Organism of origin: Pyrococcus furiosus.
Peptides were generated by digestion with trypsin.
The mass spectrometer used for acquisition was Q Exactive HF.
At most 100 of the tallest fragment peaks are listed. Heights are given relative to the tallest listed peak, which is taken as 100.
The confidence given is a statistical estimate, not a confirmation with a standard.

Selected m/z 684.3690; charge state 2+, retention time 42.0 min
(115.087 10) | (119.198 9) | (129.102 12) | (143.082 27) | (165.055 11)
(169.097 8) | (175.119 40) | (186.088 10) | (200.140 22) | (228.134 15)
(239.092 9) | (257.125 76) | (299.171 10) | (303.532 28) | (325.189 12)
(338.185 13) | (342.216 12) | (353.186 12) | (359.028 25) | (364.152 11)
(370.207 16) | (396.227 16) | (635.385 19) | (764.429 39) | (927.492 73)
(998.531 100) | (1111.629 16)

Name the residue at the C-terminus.
Arginine (R).

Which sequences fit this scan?
AANLAYEALLYR, 99%

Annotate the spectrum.
y1 at 175.12, y2 at 338.19, y5 at 635.39, y6 at 764.43, y7 at 927.49, y8 at 998.53, y9 at 1111.63, b2 at 143.08, b3 at 257.13, b4 at 370.21, b4-NH3 at 353.19, a2 at 115.09, a4 at 342.22, internal AN at 186.09, internal NL-CO at 200.14, internal NL at 228.13, internal ANL at 299.17, internal AYE at 364.15

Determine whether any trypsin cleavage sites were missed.
No missed cleavages.

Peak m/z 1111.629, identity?
m/z 1111.629 is labelled y9, which refers to the last 9 residues (LAYEALLYR), charge 1+.

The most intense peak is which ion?
The peak at m/z 998.531 comes from y8, that is, the last 8 residues (AYEALLYR), charge 1+.